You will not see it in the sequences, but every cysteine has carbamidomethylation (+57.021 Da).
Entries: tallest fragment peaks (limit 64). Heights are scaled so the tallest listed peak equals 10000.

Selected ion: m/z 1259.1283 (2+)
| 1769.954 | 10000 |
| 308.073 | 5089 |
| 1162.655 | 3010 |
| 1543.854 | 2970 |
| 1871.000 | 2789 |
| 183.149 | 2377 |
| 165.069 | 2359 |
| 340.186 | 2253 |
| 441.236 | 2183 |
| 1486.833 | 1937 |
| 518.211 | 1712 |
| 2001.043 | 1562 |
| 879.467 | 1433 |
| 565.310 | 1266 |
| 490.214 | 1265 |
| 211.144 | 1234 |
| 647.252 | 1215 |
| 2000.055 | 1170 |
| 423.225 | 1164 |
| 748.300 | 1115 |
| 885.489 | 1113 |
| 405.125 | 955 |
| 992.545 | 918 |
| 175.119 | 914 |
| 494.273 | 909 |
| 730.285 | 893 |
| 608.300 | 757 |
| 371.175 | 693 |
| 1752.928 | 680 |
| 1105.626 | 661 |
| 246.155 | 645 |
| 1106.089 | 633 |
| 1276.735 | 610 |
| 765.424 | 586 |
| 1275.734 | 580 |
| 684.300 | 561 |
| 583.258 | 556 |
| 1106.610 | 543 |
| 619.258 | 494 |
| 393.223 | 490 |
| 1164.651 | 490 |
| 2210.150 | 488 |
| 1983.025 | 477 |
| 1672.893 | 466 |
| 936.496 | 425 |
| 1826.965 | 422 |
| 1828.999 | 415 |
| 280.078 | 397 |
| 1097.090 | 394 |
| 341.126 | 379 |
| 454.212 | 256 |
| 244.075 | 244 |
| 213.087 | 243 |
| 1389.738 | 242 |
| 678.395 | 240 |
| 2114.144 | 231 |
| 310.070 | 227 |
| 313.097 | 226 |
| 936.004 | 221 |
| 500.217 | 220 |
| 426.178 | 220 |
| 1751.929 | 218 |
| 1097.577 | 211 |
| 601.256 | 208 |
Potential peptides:
1. M[+15.9949]CPIETPEGPNIGLINSLATFAR - 99%
Modified residues: oxidation on M1 | Formula: C109H177N29O35S2 | Monoisotopic mass: 2516.2403 Da | Mass error: +0.7 ppm | Intensity explained: 87% | From protein: DNA-directed RNA polymerase subunit beta (rpoB, Q5LMQ5) | Position in protein: 578-600 | Protein's organism: Ruegeria pomeroyi | Order not shown by the fragments: M1-C2, P10-N11
Labelled peaks: 175.119: y1, 183.149: int. PI-28, 211.144: int. PI, 244.075: b2-64, 246.155: y2, 280.078: a2, 308.073: b2, 340.186: int. PIE, 341.126: b3-64, 371.175: int. CPI, 393.223: y3, 405.125: b3, 441.236: int. PIET, 454.212: b4-64, 490.214: a4, 494.273: y4, 500.217: int. CPIE, 518.211: b4, 565.310: y5, 608.300: int. PEGPNI, 619.258: a5, 647.252: b5, 678.395: y6, 684.300: b6-64, 730.285: b6-18, 748.300: b6, 765.424: y7, 879.467: y8, 885.489: y17^2, 936.004: y18^2, 992.545: y9, 1097.090: y21-17^2, 1105.626: y10, 1162.655: y11, 1275.734: y12, 1276.735: y12 M+1, 1486.833: y14, 1543.854: y15, 1672.893: y16, 1751.929: y17-18, 1752.928: y17-17, 1769.954: y17, 1871.000: y18, 1983.025: y19-17, 2000.055: y19, 2001.043: y19 M+1, 2210.150: y21

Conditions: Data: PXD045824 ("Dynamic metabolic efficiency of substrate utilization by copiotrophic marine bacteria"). Species listed for the study: Alteromonas macleodii and Ruegeria pomeroyi DSS-3. Experimental condition: strain: DSS-3; material: cells; medium: glucose + acetate. The protease used was trypsin. Measurements were performed with Orbitrap Fusion as the instrument.